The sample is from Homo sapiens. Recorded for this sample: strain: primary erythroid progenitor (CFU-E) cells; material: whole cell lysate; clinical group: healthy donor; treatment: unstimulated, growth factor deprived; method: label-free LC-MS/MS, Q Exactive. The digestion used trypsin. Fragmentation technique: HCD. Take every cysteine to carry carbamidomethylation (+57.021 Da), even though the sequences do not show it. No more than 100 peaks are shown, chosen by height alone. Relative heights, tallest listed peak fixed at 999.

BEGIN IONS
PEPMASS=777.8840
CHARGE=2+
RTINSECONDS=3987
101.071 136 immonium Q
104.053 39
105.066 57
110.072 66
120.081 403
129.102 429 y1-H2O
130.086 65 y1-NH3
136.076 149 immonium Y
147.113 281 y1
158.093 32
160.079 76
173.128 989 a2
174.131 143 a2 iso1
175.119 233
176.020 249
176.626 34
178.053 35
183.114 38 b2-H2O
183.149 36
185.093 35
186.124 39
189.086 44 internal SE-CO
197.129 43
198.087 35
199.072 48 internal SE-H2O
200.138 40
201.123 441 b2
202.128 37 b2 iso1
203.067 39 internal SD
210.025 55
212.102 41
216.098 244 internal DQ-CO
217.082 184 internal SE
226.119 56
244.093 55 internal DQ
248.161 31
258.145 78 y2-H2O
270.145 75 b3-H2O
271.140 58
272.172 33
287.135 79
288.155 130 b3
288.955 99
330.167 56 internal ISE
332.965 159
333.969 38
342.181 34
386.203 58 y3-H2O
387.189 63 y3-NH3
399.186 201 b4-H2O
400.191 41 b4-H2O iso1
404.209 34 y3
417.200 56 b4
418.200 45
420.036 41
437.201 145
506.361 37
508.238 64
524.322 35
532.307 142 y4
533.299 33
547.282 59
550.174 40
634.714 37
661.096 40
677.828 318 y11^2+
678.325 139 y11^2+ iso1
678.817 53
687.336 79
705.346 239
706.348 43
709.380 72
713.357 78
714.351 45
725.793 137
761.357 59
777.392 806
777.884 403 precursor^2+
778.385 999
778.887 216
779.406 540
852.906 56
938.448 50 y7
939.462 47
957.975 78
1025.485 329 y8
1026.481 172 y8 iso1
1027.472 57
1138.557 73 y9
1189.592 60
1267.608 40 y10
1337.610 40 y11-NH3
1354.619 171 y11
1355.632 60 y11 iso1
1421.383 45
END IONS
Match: SISELSDQYKQEK
Estimated confidence: 0.99
PTMs: none
Elemental formula: C66H107N17O26
Monoisotopic mass: 1553.7573 Da
Matched intensity: 49%
Taxon: Homo sapiens